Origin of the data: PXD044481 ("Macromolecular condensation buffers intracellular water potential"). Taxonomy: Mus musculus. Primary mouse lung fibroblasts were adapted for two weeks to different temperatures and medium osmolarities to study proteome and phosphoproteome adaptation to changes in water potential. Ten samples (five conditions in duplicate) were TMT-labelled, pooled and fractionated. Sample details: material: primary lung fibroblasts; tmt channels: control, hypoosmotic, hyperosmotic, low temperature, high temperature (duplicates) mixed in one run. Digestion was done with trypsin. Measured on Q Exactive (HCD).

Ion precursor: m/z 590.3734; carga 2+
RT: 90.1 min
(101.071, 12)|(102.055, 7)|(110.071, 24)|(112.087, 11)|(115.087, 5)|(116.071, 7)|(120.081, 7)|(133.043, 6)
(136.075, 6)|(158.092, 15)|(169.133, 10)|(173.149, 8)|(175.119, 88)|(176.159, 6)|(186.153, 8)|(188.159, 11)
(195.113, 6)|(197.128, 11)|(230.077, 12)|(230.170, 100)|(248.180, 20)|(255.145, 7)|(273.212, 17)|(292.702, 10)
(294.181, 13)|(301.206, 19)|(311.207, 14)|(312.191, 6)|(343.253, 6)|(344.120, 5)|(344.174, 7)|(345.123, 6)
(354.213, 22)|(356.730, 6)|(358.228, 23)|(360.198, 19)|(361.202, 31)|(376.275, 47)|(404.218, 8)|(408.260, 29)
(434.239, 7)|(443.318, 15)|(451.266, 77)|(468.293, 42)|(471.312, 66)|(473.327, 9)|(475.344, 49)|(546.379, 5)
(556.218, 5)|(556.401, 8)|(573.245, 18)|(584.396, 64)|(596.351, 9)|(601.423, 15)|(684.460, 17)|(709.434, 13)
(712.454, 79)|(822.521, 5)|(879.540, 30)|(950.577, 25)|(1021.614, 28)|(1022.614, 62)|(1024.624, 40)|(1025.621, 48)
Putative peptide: [TMT6plex]-AGLLQPPVR - 0.99
Modified residues: a TMT 6/10/11-plex tag on the N-terminus
Calculated mass: 1178.7338 Da
Share of listed intensity explained: 55%
Protein's organism: Mus musculus
Neutral mass: 1178.732 Da
Residues whose order the peaks leave open: P6-V8
Peak identities: cleaved tag (230.170), y1 (175.119), b5 (712.454), y4-NH3 (451.266), b3 (471.312), b4 (584.396), y4 (468.293), y8 (879.540), b2 (358.228), y3-NH3 (354.213), b1 (301.206), a1 (273.212), a5 (684.460), a3 (443.318), y1-NH3 (158.092), internal PPV (294.181), y6 (709.434), imm. Q (101.071), internal PV (197.128), imm. R-NH3 (112.087), internal PV-CO (169.133), y5 (596.351), a4 (556.401), internal PP (195.113), y7 (822.521)